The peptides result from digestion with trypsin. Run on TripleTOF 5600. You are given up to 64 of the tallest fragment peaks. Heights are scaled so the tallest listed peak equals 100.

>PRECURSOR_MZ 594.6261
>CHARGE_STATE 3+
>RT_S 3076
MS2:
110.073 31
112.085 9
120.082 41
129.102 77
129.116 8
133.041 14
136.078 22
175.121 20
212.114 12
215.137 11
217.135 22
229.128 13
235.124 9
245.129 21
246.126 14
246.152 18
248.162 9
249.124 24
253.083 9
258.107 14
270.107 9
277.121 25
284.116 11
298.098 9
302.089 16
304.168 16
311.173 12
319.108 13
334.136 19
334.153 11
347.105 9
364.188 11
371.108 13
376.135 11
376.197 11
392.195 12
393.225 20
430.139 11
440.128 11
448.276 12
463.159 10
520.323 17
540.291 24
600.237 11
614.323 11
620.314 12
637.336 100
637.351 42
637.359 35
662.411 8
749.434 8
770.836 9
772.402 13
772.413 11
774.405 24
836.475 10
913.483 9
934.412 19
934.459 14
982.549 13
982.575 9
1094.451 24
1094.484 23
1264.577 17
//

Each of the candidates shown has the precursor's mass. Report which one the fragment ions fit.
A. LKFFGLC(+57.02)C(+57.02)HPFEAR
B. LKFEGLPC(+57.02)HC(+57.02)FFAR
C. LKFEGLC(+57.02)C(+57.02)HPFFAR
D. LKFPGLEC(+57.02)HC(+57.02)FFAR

Option C: LKFEGLC(+57.02)C(+57.02)HPFFAR. Count of matched b and y ions: 3 for A, 7 for B, 9 for C and 5 for D.

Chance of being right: 98%
Peaks accounted for: 110.073 imm(H), 112.085 imm(R-NH3), 120.082 imm(F), 133.041 imm(C(cam)), 175.121 y1, 229.128 y2-NH3, 246.152 y2, 376.197 y3-NH3, 392.195 int. PFF, 393.225 y3, 540.291 y4, 620.314 y5-NH3, 637.351 y5, 770.836 y12²⁺, 774.405 y6, 1094.451 y8, 1264.577 y10